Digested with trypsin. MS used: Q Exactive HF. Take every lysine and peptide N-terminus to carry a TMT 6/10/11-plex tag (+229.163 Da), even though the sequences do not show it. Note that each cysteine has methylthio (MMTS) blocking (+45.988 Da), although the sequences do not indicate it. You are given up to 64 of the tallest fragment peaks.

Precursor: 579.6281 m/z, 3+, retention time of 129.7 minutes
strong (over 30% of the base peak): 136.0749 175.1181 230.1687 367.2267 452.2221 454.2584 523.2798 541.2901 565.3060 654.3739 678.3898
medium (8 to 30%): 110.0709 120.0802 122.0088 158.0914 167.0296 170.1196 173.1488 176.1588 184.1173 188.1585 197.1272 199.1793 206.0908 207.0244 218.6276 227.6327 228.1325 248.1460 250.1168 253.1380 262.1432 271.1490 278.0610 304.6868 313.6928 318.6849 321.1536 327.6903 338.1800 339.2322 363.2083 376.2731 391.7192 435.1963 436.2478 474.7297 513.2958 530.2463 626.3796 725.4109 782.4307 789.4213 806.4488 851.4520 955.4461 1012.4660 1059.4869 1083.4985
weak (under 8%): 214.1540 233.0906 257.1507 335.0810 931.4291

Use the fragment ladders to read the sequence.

Precursor record: m/z 579.6281 | charge 3+ | neutral mass 1735.862 Da.

For the y series, read from the C-terminus and start from water plus a proton (19.018):
y1 175.1181: +156.1003 = R
y2 338.1800: +163.0619 = Y
y3 452.2221: +114.0421 = N
y4 565.3060: +113.0839 = L/I
y5 678.3898: +113.0838 = L/I
y6 806.4488: +128.0590 = Q
y7 955.4461: +148.9973 = C(+45.99)
y8 1012.4660: +57.0199 = G
y9 1083.4985: +71.0325 = A
MH+ exceeds the last y ion by 653.37, corresponding to an open gap

b series, reading in from the N-terminus, initial value a proton (1.007):
b1 367.2267: +366.2194 = H with the terminal +229.16
b2 454.2584: +87.0317 = S
b3 541.2901: +87.0317 = S
b4 654.3739: +113.0838 = L/I
b5 725.4109: +71.0370 = A
b6 782.4307: +57.0198 = G
b7 931.4291: +148.9984 = C(+45.99)
b8 1059.4869: +128.0578 = Q

The sequence assigned to this spectrum is HSSLAGCQIINYR, and its computed mass is 1735.870 Da. The ladders do not distinguish L from I.

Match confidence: 99%
Fragment assignments: {"110.0709": "Imm-H", "136.0749": "Imm-Y", "158.0914": "y1-NH3", "175.1181": "y1", "184.1173": "b1^2", "207.0244": "int(GC)", "218.6276": "b2-H2O^2", "227.6327": "b2^2", "228.1325": "int(IN)", "230.1687": "tag ion", "262.1432": "b3-H2O^2", "271.1490": "b3^2", "278.0610": "int(CQ)", "318.6849": "b4-H2O^2", "321.1536": "y2-NH3", "327.6903": "b4^2", "335.0810": "int(GCQ)", "338.1800": "y2", "339.2322": "a1", "363.2083": "b5^2", "367.2267": "b1", "391.7192": "b6^2", "435.1963": "y3-NH3", "436.2478": "b2-H2O", "452.2221": "y3", "454.2584": "b2", "513.2958": "a3", "523.2798": "b3-H2O", "530.2463": "b8^2", "541.2901": "b3", "565.3060": "y4", "626.3796": "a4", "654.3739": "b4", "678.3898": "y5", "725.4109": "b5", "782.4307": "b6", "789.4213": "y6-NH3", "806.4488": "y6", "931.4291": "b7", "955.4461": "y7", "1012.4660": "y8", "1059.4869": "b8", "1083.4985": "y9"}